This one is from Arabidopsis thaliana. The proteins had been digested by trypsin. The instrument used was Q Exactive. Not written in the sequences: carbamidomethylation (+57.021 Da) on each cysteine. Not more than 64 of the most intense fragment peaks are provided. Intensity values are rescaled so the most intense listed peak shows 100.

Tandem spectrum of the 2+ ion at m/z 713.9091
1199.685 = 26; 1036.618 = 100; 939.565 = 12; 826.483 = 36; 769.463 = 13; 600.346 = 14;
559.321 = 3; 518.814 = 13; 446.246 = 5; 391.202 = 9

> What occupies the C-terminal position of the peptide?
R, arginine.

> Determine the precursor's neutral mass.
Taking the proton mass 1.00728 off the m/z and then multiplying by 2 gives 1425.804 Da.

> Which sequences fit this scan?
NIYPIGPLIVN[Deamidated]GR
Posterior probability: 0.90

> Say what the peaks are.
b3 at 391.202, y10^2 at 518.814, y5 at 559.321, y11^2 at 600.346, y7 at 769.463, y8 at 826.483, y9 at 939.565, y10 at 1036.618, y11 at 1199.685

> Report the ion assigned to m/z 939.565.
m/z 939.565, ion y9, the last 9 residues (IGPLIVNGR), charge 1+.